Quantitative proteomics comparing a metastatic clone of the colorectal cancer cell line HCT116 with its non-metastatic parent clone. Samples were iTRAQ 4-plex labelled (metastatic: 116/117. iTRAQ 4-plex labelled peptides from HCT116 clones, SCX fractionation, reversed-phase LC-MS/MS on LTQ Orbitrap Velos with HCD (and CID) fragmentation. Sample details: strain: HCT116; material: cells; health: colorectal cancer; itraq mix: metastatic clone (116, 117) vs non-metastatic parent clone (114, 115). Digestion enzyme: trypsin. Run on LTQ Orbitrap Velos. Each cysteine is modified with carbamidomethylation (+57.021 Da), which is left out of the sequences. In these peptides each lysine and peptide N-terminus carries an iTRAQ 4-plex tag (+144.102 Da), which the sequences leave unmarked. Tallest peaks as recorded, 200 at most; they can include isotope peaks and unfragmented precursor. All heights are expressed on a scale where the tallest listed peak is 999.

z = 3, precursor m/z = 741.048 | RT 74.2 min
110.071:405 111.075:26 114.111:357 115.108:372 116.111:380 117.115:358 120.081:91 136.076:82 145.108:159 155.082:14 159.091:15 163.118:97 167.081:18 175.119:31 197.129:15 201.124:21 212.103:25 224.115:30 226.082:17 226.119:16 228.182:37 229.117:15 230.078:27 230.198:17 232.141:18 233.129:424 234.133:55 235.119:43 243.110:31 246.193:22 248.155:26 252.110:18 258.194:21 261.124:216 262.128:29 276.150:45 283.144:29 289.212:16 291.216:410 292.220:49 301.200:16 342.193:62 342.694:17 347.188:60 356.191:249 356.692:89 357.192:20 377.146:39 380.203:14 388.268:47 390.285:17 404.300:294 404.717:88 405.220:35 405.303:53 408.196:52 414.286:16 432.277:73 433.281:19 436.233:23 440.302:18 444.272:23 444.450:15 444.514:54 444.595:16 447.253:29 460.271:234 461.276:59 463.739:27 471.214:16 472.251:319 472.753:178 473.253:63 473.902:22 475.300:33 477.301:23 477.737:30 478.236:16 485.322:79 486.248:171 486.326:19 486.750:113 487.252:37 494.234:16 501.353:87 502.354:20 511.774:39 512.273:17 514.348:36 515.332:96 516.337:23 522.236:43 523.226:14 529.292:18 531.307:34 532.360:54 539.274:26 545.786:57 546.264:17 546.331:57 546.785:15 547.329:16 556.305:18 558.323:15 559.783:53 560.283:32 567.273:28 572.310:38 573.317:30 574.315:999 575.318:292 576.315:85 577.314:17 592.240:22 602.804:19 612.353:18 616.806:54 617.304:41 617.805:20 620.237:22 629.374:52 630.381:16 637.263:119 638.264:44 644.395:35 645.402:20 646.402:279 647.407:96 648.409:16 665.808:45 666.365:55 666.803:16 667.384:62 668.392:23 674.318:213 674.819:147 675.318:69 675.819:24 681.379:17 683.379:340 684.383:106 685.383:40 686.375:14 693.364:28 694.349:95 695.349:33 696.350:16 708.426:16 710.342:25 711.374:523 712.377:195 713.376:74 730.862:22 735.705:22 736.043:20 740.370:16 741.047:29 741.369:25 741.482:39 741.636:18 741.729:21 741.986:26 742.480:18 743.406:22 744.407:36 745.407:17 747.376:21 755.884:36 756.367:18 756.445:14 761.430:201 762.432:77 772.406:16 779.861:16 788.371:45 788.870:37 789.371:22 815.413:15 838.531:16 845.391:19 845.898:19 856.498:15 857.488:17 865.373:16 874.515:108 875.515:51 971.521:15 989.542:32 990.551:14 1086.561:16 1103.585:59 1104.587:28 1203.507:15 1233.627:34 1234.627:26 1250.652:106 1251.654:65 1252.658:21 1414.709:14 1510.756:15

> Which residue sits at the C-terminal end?
Lysine [K].

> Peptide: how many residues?
16 residues.

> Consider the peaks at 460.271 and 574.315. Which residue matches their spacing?
gap=114.044; residue=asparagine (N); residue mass=114.043

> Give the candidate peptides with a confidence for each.
MALNHPYFNDLDNQIK
Match confidence: 0.99

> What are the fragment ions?
110.071 (immonium H), 111.075 (immonium H isotope), 114.111 (tag reporter), 115.108 (tag reporter), 116.111 (tag reporter), 117.115 (tag reporter), 120.081 (immonium F), 136.076 (immonium Y), 145.108 (whole tag), 201.124 (int. DL-CO), 224.115 (int. NH-CO), 229.117 (int. DL), 230.078 (int. ND), 233.129 (int. PY-CO), 234.133 (int. PY-CO isotope), 235.119 (int. HP), 243.110 (int. NQ), 248.155 (a(1)), 252.110 (int. NH), 261.124 (int. PY), 262.128 (int. PY isotope), 276.150 (b(1)), 291.216 (y(1)), 292.220 (y(1) isotope), 347.188 (b(2)), 356.191 (b(5)(2+)), 356.692 (b(5)(2+) isotope), 357.192 (b(5)(2+) 2nd isotope), 377.146 (int. FND), 404.300 (y(2)), 404.717 (b(6)(2+)), 405.220 (b(6)(2+) isotope), 405.303 (y(2) isotope), 408.196 (int. PYF), 432.277 (a(3)), 433.281 (a(3) isotope), 436.233 (int. ALNH), 460.271 (b(3)), 461.276 (b(3) isotope), 477.737 (b(7)-NH3(2+)), 478.236 (b(7)-NH3(2+) isotope), 486.248 (b(7)(2+)), 486.750 (b(7)(2+) isotope), 487.252 (b(7)(2+) 2nd isotope), 514.348 (y(3)-H2O), 515.332 (y(3)-NH3), 516.337 (y(3)-NH3 isotope), 522.236 (int. PYFN), 532.360 (y(3)), 556.305 (b(4)-H2O), 559.783 (b(8)(2+)), 560.283 (b(8)(2+) isotope), 574.315 (b(4)), 575.318 (b(4) isotope), 616.806 (b(9)(2+)), 617.304 (b(9)(2+) isotope), 617.805 (b(9)(2+) 2nd isotope), 629.374 (y(4)-NH3), 630.381 (y(4)-NH3 isotope), 637.263 (int. PYFND), 638.264 (int. PYFND isotope), 646.402 (y(4)), 647.407 (y(4) isotope), 648.409 (y(4) 2nd isotope), 665.808 (b(10)-NH3(2+)), 674.318 (b(10)(2+)), 674.819 (b(10)(2+) isotope), 675.318 (b(10)(2+) 2nd isotope), 675.819 (b(10)(2+) 3rd isotope), 683.379 (a(5)), 684.383 (a(5) isotope), 685.383 (a(5) 2nd isotope), 693.364 (b(5)-H2O), 694.349 (b(5)-NH3), 695.349 (b(5)-NH3 isotope), 696.350 (b(5)-NH3 2nd isotope), 711.374 (b(5)), 712.377 (b(5) isotope), 713.376 (b(5) 2nd isotope), 730.862 (b(11)(2+)), 741.047 (precursor(3+)), 744.407 (y(5)-NH3), 745.407 (y(5)-NH3 isotope), 747.376 (y(11)-NH3(2+)), 755.884 (y(11)(2+)), 761.430 (y(5)), 762.432 (y(5) isotope), 779.861 (b(12)-NH3(2+)), 788.371 (b(12)(2+)), 788.870 (b(12)(2+) isotope), 789.371 (b(12)(2+) 2nd isotope), 815.413 (y(12)-H2O(2+)), 845.391 (b(13)(2+)), 845.898 (b(13)(2+) isotope), 856.498 (y(6)-H2O), 857.488 (y(6)-NH3), 874.515 (y(6)), 875.515 (y(6) isotope), 971.521 (y(7)-H2O), 989.542 (y(7)), 990.551 (y(7) isotope), 1086.561 (y(8)-NH3), 1103.585 (y(8)), 1104.587 (y(8) isotope), 1233.627 (y(9)-NH3), 1234.627 (y(9)-NH3 isotope), 1250.652 (y(9)), 1251.654 (y(9) isotope), 1252.658 (y(9) 2nd isotope), 1510.756 (y(11))

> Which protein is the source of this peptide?
Cyclin-dependent kinase 1 (CDK1, P06493), residues 280 to 295.